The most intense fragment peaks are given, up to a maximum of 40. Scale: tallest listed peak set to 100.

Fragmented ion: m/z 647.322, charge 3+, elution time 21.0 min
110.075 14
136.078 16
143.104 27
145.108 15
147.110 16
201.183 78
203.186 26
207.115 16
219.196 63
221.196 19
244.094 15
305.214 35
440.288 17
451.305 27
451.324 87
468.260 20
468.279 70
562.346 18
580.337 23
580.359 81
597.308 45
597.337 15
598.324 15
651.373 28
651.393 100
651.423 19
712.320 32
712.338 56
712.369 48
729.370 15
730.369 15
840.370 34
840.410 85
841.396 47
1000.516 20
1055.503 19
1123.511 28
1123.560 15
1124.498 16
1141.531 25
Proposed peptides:
1) [iTRAQ8plex]-YEDQVDSFAEK[iTRAQ8plex] isolated at M+1	medium, 80%
2) [iTRAQ8plex]-YEDQ[Deamidated]VDSFAEK[iTRAQ8plex]	very low, 10%
Deamidation and a 13C precursor both add about 1 Da.
Observed mass: 1938.944 Da (M+1 peak)
Matched peaks for the first candidate:
- y3, 651.393
- y1, 451.324
- b4, 840.410
- y2, 580.359
- b1, 468.279
- b3, 712.338
- b2, 597.308
- tag ion, 305.214
- b7-H2O, 1123.511
- b7, 1141.531
- y6, 1000.516
- y2-H2O, 562.346
- a1, 440.288
- b7-NH3, 1124.498
- immonium Y, 136.078
- internal DQ, 244.094

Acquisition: Taxon: Arachis hypogaea. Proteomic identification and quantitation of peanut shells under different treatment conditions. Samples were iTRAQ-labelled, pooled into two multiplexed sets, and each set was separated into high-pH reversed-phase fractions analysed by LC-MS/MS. Sample details: run type: fraction series; material: shell; extract: high-pH reversed-phase peptide fraction; itraq channels: mixed treatment conditions. Protein digestion was performed with trypsin. MS instrument: TripleTOF 5600.